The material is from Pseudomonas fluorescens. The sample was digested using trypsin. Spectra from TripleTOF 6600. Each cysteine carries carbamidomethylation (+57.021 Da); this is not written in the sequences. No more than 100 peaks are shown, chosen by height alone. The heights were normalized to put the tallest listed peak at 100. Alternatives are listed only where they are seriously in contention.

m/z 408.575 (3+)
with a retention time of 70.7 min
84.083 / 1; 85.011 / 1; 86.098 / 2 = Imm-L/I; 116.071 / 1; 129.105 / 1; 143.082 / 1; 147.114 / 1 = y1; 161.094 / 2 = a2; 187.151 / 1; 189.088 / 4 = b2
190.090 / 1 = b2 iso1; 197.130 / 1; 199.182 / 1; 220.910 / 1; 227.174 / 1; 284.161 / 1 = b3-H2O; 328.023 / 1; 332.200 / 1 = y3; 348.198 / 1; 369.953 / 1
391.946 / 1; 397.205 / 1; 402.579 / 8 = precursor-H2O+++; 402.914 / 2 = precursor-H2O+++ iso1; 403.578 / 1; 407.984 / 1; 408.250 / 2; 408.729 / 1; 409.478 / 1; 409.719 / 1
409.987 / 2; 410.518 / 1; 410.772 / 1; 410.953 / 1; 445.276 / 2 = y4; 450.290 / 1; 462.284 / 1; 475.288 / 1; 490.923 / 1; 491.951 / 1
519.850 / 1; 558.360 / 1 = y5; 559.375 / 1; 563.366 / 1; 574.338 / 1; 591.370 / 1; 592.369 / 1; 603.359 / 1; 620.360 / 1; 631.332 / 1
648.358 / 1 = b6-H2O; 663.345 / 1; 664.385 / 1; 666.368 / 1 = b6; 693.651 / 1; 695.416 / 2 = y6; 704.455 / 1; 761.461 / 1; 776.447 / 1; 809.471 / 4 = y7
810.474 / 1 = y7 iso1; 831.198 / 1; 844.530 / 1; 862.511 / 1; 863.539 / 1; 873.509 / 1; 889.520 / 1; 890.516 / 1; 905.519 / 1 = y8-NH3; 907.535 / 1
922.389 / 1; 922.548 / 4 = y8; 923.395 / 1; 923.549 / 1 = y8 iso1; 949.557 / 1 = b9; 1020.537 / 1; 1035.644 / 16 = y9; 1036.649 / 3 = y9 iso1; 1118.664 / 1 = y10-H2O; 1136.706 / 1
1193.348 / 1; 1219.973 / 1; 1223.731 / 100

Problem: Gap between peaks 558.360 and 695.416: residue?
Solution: Taking the difference yields 137.056, in agreement with histidine (H), residue mass 137.059.

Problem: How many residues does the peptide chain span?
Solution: 11 amino acid residues.

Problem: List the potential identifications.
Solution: STLLNHILGQK
Conf.: 99%